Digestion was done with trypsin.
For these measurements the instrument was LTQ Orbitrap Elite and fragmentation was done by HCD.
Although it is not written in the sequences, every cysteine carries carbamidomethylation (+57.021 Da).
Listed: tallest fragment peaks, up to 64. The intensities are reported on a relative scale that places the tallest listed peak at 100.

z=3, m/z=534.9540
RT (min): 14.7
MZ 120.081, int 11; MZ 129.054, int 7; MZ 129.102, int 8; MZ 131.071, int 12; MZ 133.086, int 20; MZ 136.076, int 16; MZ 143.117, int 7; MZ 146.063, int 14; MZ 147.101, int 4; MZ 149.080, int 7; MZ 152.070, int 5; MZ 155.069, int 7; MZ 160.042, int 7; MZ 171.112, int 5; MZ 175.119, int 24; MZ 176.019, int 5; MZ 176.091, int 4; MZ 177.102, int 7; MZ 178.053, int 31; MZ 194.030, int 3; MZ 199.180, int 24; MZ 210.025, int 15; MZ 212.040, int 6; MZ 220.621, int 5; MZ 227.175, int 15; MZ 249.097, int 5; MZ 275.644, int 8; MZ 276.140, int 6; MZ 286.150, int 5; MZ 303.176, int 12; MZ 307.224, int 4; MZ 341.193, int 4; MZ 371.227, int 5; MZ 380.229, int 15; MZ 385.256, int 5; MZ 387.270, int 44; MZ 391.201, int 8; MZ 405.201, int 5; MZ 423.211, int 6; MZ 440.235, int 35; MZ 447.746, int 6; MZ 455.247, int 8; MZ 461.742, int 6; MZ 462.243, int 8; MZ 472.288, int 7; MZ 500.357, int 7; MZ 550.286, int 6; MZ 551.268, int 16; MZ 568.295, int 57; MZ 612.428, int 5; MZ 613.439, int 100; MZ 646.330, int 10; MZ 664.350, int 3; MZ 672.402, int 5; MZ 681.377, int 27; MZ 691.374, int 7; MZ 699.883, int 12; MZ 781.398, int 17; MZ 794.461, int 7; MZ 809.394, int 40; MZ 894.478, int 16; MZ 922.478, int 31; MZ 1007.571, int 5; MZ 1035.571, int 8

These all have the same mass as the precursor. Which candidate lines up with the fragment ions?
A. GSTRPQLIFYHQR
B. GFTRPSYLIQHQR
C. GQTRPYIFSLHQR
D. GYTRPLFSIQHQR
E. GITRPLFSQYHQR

B
Matches (b and y ions) = 4 for A, 16 for B, 4 for C, 10 for D and 5 for E.

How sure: very high, 99%
Fragment annotation:
ion	m/z
imm(F)	120.08
imm(Y)	136.08
y1	175.12
a2	177.10
int LI-CO	199.18
y3 2+	220.62
int LI	227.18
y4-NH3 2+	276.14
y2-NH3	286.15
y2	303.18
y5 2+	341.19
b7 2+	405.20
y3-NH3	423.21
y3	440.24
b8 2+	461.74
b4	462.24
y4-H2O	550.29
y4-NH3	551.27
y4	568.30
b6	646.33
y5-NH3	664.35
y5	681.38
y11-NH3 2+	691.37
y11 2+	699.88
a7	781.40
y6	794.46
b7	809.39
a8	894.48
b8	922.48
a9	1007.57
b9	1035.57